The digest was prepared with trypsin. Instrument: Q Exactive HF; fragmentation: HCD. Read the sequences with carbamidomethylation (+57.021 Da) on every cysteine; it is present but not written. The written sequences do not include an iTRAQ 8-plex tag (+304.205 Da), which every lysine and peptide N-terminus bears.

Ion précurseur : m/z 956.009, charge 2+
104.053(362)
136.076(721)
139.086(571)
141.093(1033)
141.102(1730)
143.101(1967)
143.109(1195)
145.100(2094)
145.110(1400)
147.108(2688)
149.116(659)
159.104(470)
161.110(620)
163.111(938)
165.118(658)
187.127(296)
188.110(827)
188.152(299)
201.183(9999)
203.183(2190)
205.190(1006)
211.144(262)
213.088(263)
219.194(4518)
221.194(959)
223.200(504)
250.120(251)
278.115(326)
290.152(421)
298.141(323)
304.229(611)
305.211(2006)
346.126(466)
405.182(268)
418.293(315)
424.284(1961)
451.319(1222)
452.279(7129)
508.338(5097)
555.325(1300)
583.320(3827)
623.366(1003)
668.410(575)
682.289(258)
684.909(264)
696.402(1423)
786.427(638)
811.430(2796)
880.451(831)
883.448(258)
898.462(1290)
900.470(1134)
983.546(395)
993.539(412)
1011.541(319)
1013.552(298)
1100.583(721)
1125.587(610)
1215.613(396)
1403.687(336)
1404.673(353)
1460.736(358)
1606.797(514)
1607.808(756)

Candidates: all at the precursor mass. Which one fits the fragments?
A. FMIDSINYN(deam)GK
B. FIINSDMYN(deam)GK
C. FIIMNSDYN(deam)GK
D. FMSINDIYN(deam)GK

A - FMIDSINYN(deam)GK.

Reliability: 0.99
Identified fragments: y1 +K at 451.319; y2 +G at 508.338; y3 +N(deam) at 623.366; y4 +Y at 786.427; y5 +N at 900.470; y6 +I at 1013.552; y7 +S at 1100.583; y8 +D at 1215.613; b1 +F at 452.279; b2 +M at 583.320; b3 +I at 696.402; b4 +D at 811.430; b5 +S at 898.462; b6 +I at 1011.541; b7 +N at 1125.587; b9 +YN(deam) at 1403.687; y5-NH3 at 883.448; b5-H2O at 880.451; b6-H2O at 993.539; a1 at 424.284; a2 at 555.325; a3 at 668.410; a6 at 983.546; internal-NY-CO at 250.120; internal-NY at 278.115; imm(M) at 104.053; imm(Y) at 136.076; cleaved tag at 305.211